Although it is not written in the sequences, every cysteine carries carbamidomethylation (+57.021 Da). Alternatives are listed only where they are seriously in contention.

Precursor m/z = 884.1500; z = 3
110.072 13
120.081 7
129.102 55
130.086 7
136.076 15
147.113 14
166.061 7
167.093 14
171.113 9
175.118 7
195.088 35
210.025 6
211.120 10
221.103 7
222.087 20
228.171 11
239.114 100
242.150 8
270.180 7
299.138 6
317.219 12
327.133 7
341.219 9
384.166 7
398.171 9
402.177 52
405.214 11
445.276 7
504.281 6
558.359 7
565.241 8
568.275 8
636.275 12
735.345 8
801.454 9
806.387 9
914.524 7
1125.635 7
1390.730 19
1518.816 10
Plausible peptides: {"THYYAVAVVKKGGSFQLNELQGLK": "99%"}
Chemical formula: C122H192N32O34; Calculated monoisotopic mass: 2649.4279 Da; Matched intensity: 81%; Bond coverage: 14 of 23; Taxon: Homo sapiens; Measured neutral mass: 2649.428 Da
Assigned peaks: {"imm(H)": 110.072, "imm(F)": 120.081, "y1-H2O": 129.102, "y1-NH3": 130.086, "imm(Y)": 136.076, "y1": 147.113, "internal-AV": 171.113, "a2": 211.120, "b2-H2O": 221.103, "internal-VK": 228.171, "b2": 239.114, "internal-QL": 242.150, "internal-VAV": 270.180, "internal-YY-CO": 299.138, "y3": 317.219, "internal-YY": 327.133, "internal-AVAV": 341.219, "b3-H2O": 384.166, "internal-YYA": 398.171, "b3": 402.177, "internal-YAVA": 405.214, "y4": 445.276, "y5": 558.359, "b4": 565.241, "b5": 636.275, "b6": 735.345, "y7": 801.454, "b7": 806.387, "y8": 914.524, "y13": 1390.730, "y14": 1518.816}

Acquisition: The biological source of the sample is Homo sapiens. Enzyme: trypsin. Fragment ions were generated by HCD.